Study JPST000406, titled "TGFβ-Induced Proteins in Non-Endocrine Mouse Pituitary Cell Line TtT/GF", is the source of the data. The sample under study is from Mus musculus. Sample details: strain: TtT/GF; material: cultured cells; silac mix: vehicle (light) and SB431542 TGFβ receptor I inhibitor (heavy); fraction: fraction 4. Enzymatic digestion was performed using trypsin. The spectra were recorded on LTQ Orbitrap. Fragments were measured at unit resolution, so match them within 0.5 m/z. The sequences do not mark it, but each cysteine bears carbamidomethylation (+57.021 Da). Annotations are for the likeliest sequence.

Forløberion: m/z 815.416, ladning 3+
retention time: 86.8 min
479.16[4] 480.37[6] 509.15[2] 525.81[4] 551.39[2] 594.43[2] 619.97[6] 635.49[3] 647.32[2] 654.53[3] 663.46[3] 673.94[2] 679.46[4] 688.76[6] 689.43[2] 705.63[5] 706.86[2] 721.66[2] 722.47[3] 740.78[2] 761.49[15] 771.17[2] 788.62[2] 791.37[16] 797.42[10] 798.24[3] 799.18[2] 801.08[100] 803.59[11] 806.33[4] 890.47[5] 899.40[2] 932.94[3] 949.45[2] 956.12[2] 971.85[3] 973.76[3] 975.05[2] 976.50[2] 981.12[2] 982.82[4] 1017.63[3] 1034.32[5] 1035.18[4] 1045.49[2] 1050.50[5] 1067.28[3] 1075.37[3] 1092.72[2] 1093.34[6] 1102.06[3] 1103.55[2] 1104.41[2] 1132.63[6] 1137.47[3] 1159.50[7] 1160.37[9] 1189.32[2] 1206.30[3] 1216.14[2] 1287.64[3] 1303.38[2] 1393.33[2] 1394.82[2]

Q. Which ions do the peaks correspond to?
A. 480.37 y4; 551.39 y5; 761.49 y7; 890.47 y8; 1050.50 y9; 1137.47 y10; 619.97 y11^2; 899.40 y16^2; 981.12 y17^2; 1102.06 y19^2; 1034.32 b8; 1132.63 b20^2; 1035.18 b8 M+1

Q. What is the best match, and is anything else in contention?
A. LQLEYCNLTATSCEPLASVLR[Label:13C(6)] (very strong, 99%)

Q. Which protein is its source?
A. Ribonuclease inhibitor (Rnh1, Q91VI7), residues 142 to 162.

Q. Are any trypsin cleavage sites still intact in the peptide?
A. No.

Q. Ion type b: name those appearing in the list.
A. b8 and b20.